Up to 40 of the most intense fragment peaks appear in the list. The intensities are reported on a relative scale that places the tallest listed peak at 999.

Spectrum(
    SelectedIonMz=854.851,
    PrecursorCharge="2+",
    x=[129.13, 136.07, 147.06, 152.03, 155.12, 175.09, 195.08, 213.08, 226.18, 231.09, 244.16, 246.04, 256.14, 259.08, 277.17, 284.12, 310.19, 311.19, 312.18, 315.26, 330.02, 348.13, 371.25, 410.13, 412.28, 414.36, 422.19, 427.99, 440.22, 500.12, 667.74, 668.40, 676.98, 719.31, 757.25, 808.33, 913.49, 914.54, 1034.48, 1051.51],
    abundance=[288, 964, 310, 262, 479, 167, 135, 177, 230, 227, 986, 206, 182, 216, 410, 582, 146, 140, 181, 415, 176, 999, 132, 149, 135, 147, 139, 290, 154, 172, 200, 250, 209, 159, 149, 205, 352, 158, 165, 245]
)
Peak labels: nothing assigned
Possible peptides: unknown
Measured neutral mass: 1707.687 Da

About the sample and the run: Taxon: Mus musculus. Acquisition was done on Orbitrap Fusion Lumos. MS2 resolution: low (0.5 m/z tolerance).